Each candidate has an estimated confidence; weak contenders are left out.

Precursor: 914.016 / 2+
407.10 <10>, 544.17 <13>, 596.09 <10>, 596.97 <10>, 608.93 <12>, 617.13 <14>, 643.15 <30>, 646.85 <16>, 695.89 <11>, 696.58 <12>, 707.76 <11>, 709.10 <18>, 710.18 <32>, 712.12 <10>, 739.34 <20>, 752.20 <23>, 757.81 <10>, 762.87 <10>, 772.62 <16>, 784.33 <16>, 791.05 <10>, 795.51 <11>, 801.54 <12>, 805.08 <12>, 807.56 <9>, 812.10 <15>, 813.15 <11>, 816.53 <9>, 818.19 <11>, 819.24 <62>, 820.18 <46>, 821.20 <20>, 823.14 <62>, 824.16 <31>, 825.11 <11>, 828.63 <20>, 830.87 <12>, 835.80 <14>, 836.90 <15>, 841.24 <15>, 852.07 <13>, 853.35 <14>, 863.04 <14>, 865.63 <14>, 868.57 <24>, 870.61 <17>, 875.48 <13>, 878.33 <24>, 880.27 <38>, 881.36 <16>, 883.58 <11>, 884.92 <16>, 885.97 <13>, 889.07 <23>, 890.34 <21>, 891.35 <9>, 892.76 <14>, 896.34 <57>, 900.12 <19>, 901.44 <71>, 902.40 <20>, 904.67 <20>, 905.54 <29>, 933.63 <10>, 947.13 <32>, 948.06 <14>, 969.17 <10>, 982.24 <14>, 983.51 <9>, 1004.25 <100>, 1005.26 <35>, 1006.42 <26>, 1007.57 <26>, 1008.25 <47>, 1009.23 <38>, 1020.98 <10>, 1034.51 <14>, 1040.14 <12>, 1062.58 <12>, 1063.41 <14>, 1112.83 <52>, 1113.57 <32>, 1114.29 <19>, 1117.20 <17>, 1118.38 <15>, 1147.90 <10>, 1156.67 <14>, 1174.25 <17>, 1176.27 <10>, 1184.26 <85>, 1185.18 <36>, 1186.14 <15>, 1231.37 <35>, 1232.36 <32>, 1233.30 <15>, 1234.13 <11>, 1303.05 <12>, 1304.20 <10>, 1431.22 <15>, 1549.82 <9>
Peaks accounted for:
m/z 1004.25: y_9
m/z 819.24: y_7
m/z 823.14: b_10
m/z 1008.25: b_12
m/z 880.27: b_11
m/z 1009.23: b_12 iso1
m/z 1231.37: y_12
m/z 1005.26: y_9 iso1
m/z 947.13: y_8
m/z 1232.36: y_12 iso1
m/z 710.18: b_9
m/z 824.16: b_10 iso1
m/z 904.67: prec-H2O++
m/z 1174.25: y_11
m/z 881.36: b_11 iso1
m/z 948.06: y_8 iso1
m/z 608.93: y_5
m/z 596.09: b_7
Suggested sequence: VAIIGAAGGIGQPLSMLMK
Probability: 35%
Competing matches: VAILGAAGGIGQPLSMLMK [35%]; VAILGAAGGIGQPLAM[Oxidation]LMK [25%]
Neutral mass: 1826.017 Da

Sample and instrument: The digestion used trypsin. Fragmentation technique: CID. Fragments were measured at unit resolution, so match them within 0.5 m/z.